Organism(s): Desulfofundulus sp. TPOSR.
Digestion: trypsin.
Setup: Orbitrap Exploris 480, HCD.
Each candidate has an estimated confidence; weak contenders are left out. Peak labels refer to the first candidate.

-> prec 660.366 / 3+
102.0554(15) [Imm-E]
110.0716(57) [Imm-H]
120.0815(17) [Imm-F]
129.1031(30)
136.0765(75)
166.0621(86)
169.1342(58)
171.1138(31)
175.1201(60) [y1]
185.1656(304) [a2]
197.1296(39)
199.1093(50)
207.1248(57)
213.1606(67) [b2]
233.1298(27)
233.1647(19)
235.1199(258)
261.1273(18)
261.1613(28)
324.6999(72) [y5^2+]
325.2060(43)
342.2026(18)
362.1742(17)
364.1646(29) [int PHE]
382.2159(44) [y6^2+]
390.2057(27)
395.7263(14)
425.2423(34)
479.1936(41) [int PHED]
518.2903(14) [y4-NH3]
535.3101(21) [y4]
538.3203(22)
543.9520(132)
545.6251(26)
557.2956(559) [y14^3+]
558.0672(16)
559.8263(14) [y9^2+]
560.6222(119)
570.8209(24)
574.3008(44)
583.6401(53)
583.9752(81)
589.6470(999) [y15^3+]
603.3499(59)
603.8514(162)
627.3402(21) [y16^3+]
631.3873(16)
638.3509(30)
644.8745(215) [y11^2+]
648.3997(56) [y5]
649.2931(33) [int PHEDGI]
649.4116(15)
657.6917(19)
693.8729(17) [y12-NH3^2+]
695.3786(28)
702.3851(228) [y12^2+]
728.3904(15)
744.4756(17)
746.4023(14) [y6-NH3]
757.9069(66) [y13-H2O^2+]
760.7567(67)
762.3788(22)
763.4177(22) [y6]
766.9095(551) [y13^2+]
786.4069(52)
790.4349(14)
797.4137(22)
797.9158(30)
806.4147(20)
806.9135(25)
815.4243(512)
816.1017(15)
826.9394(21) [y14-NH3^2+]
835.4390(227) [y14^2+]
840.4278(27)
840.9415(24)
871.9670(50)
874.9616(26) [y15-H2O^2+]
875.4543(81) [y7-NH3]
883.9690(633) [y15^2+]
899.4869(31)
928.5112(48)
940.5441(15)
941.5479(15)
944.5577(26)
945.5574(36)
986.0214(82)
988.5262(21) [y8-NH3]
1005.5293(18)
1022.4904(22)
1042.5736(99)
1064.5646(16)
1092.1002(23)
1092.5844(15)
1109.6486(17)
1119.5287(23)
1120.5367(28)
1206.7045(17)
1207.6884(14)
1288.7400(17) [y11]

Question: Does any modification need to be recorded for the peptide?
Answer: No, there is none to report.

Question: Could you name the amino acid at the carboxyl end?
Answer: Arginine (R)

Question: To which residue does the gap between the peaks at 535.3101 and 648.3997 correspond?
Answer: It works out to 113.0896, which fits leucine or isoleucine (L/I) (residue mass 113.0841).

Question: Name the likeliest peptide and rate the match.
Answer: VIPHEDGILLEDIFGRR
Conf.: 99%
Another precursor seems to contribute: TPYPVIDLLPEQKELDRLGGTMR [z=4] - b2 199.1093, b3 362.1742, b7 786.4069, y7 790.4349, b8 899.4869